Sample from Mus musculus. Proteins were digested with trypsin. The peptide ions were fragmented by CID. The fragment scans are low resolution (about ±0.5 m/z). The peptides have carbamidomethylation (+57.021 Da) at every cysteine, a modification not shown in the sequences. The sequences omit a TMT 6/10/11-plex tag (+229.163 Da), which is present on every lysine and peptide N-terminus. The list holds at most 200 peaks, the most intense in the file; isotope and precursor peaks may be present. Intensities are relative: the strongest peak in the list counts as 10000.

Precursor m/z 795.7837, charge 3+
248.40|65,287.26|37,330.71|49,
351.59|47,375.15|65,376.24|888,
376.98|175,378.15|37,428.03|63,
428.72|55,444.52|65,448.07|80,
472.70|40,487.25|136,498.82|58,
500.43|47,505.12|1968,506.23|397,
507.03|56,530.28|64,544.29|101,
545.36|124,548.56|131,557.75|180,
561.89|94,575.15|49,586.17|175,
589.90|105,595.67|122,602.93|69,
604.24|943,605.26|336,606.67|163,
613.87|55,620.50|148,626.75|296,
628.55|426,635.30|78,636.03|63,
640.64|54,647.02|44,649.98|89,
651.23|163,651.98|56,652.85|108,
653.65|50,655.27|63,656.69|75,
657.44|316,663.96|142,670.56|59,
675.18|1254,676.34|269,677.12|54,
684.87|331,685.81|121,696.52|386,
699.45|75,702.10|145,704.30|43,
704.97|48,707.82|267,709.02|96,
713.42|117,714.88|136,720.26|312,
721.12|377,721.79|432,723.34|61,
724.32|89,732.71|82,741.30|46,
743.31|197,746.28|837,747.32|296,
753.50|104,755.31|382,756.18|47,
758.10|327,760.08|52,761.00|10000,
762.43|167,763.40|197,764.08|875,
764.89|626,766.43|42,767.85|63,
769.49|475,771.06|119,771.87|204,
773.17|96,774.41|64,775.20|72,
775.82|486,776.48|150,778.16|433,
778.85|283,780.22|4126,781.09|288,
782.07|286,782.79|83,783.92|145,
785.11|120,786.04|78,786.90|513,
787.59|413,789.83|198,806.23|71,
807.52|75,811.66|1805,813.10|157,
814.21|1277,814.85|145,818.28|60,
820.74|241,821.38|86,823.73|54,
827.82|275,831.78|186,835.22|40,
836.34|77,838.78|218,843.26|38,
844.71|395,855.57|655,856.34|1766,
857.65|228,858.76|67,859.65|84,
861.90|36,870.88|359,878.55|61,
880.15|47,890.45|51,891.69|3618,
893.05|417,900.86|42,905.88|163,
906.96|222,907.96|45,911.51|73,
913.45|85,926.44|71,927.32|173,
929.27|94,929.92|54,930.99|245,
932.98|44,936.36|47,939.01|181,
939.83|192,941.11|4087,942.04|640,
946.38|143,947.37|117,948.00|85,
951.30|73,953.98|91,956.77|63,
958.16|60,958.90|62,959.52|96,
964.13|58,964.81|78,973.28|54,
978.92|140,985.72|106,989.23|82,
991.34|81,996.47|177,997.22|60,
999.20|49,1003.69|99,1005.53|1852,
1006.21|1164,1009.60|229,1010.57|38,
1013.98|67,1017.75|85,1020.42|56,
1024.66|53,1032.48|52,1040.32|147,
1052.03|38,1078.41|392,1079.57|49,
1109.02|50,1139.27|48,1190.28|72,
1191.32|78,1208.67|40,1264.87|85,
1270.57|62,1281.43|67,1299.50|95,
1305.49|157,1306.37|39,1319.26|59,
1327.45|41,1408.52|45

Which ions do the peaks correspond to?
y1 +K (376.24) | y2 +E (505.12) | y3 +V (604.24) | y4 +A (675.18) | y5 +A (746.28) | b10(2+) (684.87) | b11(2+) +A (720.26) | b12(2+) +S (764.08) | b14(2+) +LA (856.34) | b15(2+) +A (891.69) | b16(2+) +V (941.11) | b17(2+) +E (1005.53) | b7-NH3 (1006.21) | b13-H2O(2+) or b13-NH3(2+) (811.66) | y2 M+1 (506.23) | y3 M+1 (605.26) | y4 M+1 (676.34) | y5 M+1 (747.32)

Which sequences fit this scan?
TVHCQPAVFVASLAAVEK, 0.99